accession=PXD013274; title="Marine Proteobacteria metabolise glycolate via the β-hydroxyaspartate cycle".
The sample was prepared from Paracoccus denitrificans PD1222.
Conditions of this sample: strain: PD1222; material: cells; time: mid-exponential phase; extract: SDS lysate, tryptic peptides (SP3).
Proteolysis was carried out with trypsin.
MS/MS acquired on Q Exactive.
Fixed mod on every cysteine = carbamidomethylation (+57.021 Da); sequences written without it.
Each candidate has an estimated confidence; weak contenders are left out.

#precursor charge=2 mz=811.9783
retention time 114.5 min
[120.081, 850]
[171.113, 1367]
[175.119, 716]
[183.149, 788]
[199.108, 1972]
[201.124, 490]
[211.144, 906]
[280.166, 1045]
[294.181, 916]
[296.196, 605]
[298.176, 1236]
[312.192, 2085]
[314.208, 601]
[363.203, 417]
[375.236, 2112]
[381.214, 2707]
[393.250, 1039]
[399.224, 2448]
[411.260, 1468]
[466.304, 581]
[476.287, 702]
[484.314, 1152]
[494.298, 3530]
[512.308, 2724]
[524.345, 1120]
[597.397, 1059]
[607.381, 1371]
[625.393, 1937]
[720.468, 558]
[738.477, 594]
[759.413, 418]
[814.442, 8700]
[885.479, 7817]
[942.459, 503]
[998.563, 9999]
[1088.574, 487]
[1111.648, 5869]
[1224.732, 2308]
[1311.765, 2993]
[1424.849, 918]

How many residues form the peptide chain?
15 residues in total.

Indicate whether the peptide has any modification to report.
None.

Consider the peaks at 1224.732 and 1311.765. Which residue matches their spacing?
The two peaks differ by 87.033; this matches serine (S), residue mass 87.032.

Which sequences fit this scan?
TPLSLILAPNIDLSR
Chance of being right: 0.99

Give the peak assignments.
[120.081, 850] [?]
[171.113, 1367] [a2]
[175.119, 716] [y1]
[183.149, 788] [internal PL-CO]
[199.108, 1972] [b2]
[201.124, 490] [internal LS]
[211.144, 906] [internal PL]
[280.166, 1045] [internal PLS-H2O]
[294.181, 916] [b3-H2O]
[296.196, 605] [internal LSL-H2O]
[298.176, 1236] [internal PLS]
[312.192, 2085] [b3]
[314.208, 601] [internal LSL]
[363.203, 417] [?]
[375.236, 2112] [y3]
[381.214, 2707] [b4-H2O]
[393.250, 1039] [?]
[399.224, 2448] [b4]
[411.260, 1468] [internal PLSL]
[466.304, 581] [?]
[476.287, 702] [?]
[484.314, 1152] [a5]
[494.298, 3530] [b5-H2O]
[512.308, 2724] [b5]
[524.345, 1120] [internal PLSLI]
[597.397, 1059] [a6]
[607.381, 1371] [b6-H2O]
[625.393, 1937] [b6]
[720.468, 558] [b7-H2O]
[738.477, 594] [b7]
[759.413, 418] [?]
[814.442, 8700] [y7]
[885.479, 7817] [y8]
[942.459, 503] [?]
[998.563, 9999] [y9]
[1088.574, 487] [?]
[1111.648, 5869] [y10]
[1224.732, 2308] [y11]
[1311.765, 2993] [y12]
[1424.849, 918] [y13]

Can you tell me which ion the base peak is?
m/z 998.563: y9, the last 9 residues (LAPNIDLSR), charge 1+.